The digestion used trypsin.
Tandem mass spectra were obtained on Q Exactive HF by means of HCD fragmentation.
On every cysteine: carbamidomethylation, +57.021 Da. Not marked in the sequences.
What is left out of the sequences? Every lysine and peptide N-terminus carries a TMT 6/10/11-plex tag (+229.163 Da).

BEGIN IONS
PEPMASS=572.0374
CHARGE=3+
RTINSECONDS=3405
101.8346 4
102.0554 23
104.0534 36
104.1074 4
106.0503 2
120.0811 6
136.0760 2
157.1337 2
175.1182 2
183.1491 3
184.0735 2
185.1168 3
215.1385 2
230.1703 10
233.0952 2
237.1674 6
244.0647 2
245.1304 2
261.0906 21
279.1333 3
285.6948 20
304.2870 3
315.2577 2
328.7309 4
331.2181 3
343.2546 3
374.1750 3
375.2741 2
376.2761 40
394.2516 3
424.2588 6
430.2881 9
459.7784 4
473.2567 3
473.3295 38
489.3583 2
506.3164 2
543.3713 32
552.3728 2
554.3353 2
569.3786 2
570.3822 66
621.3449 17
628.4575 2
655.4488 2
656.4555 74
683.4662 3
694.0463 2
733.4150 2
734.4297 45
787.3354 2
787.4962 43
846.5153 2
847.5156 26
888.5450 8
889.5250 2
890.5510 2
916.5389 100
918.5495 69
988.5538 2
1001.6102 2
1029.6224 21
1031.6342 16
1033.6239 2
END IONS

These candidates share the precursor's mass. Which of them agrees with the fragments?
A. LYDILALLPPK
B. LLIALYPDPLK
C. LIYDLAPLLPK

A

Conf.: 0.99
Peak assignments: 136.08 -> Imm-Y | 230.17 -> intact tag | 237.17 -> y2^2 | 285.69 -> y3^2 | 315.26 -> a1 | 343.25 -> b1 | 376.28 -> y1 | 473.33 -> y2 | 506.32 -> b2 | 552.37 -> y3-H2O | 570.38 -> y3 | 621.34 -> b3 | 683.47 -> y4 | 734.43 -> b4 | 847.52 -> b5 | 890.55 -> a6 | 918.55 -> b6 | 1031.63 -> b7